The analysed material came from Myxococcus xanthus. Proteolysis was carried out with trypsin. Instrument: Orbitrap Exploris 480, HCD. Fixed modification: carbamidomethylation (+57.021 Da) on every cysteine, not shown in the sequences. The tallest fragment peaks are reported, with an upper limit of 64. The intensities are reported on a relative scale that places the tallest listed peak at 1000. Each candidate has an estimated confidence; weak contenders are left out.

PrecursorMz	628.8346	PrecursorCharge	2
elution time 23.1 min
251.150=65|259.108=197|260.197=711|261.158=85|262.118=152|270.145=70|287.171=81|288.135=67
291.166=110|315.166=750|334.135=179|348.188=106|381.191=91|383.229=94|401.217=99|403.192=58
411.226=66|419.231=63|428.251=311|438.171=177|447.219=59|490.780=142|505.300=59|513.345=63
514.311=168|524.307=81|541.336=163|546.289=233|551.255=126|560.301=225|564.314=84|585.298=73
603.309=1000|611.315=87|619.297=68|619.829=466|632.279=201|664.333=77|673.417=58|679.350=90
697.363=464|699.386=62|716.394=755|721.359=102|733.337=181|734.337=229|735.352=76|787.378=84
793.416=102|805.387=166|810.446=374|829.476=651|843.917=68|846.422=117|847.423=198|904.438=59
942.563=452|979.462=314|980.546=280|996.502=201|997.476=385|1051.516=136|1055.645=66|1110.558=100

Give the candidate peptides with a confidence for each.
EFGLLHNADLK
Estimated confidence: 99%

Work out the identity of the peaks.
259.108 = b2-H2O, 260.197 = y2, 334.135 = b3, 419.231 = a4, 428.251 = y4-H2O, 438.171 = int(HNAD), 447.219 = b4, 490.780 = y9 2+, 560.301 = b5, 564.314 = y10 2+, 619.829 = precursor-H2O 2+, 679.350 = b6-H2O, 697.363 = b6, 793.416 = y7-NH3, 810.446 = y7, 979.462 = b9-H2O, 980.546 = y9, 997.476 = b9, 1110.558 = b10
Probable co-eluting peptide: SNILLLGPTGSGK, charge 2, m/z 628.86; its peaks: 291.166 = y3, 315.166 = b3, 348.188 = y4, 541.336 = b5, 546.289 = y6, 603.309 = y7, 716.394 = y8, 829.476 = y9, 942.563 = y10, 1055.645 = y11